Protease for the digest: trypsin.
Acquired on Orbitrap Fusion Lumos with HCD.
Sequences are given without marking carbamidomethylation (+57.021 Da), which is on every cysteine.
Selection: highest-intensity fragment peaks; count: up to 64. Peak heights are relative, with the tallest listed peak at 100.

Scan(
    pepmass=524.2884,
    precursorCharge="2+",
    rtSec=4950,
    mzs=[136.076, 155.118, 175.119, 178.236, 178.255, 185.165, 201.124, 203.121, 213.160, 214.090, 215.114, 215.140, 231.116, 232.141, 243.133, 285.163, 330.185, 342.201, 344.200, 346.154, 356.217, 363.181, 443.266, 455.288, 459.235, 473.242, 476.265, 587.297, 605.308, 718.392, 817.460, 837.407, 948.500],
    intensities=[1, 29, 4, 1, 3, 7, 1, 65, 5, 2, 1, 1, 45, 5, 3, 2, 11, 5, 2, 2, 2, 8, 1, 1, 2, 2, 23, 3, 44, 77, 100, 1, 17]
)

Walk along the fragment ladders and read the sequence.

Precursor m/z 524.2884 at 2+ works out to 1046.562 Da neutral mass.

In the y series, reading runs from the C-terminus and begins at water plus a proton (19.018):
y1 175.119: +156.101 = R
y2 232.141: +57.022 = G
y3 363.181: +131.040 = M
y4 476.265: +113.084 = L/I
y5 605.308: +129.043 = E
y6 718.392: +113.084 = L/I
y7 817.460: +99.068 = V
y8 948.500: +131.040 = M
Going from the last y ion to the whole peptide (MH+): 99.07 = V

b series, N-terminal residue first, counted from a proton (1.007):
b2 231.116: +230.109 = a gap that could be E + T, or M + V
b3 330.185: +99.069 = V
b4 443.266: +113.081 = L/I

Peptide: VMVLELMGR | calculated mass: 1046.562 Da. Note that the steps do not separate L from I.

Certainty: firm, 99%
Assigned peaks: y_1+ 175.119; int. VL-CO 185.165; a_2+ 203.121; int. VL 213.160; y_2-NH3+ 215.114; int. LE-CO 215.140; b_2+ 231.116; y_2+ 232.141; int. LE 243.133; b_3+ 330.185; int. VLE 342.201; int. MVL 344.200; y_3-NH3+ 346.154; int. LEL 356.217; y_3+ 363.181; b_4+ 443.266; int. VLEL 455.288; y_4-NH3+ 459.235; int. MVLE 473.242; y_4+ 476.265; y_5-H2O+ 587.297; y_5+ 605.308; y_6+ 718.392; y_7+ 817.460; y_8+ 948.500